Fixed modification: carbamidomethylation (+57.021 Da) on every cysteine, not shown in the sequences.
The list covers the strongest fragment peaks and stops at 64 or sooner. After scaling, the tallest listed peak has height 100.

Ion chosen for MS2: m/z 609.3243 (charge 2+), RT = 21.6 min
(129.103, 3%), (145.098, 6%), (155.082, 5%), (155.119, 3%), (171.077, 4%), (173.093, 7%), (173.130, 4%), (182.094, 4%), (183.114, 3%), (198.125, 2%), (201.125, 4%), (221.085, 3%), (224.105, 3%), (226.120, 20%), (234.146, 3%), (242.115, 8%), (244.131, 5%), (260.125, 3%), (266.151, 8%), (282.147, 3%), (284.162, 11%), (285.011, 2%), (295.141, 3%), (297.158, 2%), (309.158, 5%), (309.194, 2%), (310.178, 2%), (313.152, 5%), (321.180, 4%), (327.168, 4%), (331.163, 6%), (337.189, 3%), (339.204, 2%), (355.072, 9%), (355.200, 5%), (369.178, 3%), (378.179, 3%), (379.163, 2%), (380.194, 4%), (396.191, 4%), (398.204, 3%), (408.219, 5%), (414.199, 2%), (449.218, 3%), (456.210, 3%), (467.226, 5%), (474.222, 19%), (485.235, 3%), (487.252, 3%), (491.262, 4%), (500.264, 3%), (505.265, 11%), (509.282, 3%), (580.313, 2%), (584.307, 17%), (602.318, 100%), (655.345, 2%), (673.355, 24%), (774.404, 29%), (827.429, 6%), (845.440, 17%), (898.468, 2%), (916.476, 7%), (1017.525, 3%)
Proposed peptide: LSTAATAPPSSSK, 99%
Modifications: none | Chemical formula: C51H88N14O20 | Explained intensity: 74% | Backbone bonds with an ion: 9 of 12 | From protein: Serine/threonine-protein kinase PAK 6 (PAK6, Q9NQU5) | Location: 266-278 | Species: Homo sapiens | Neutral mass: 1216.634 Da | Residues whose order the peaks leave open: L1-S2, P9-S10, S12-K13
Labelled peaks:
234.15 → y2
321.18 → y3
505.27 → y5
602.32 → y6
673.36 → y7
774.40 → y8
845.44 → y9
916.48 → y10
1017.53 → y11
201.13 → b2
129.10 → y1-H2O
487.25 → y5-H2O
584.31 → y6-H2O
655.35 → y7-H2O
827.43 → y9-H2O
898.47 → y10-H2O
500.26 → y11-H2O++
183.11 → b2-H2O
284.16 → b3-H2O
355.20 → b4-H2O
173.13 → a2
145.10 → internal TA-CO
155.08 → internal TA-H2O
173.09 → internal TA
226.12 → internal TAA-H2O
242.12 → internal STA-H2O
244.13 → internal TAA
260.13 → internal STA
266.15 → internal APP
282.15 → internal PPS
331.16 → internal STAA
369.18 → internal PPSS
456.21 → internal PPSSS

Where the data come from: The sample is from Homo sapiens. Dissociation method: HCD.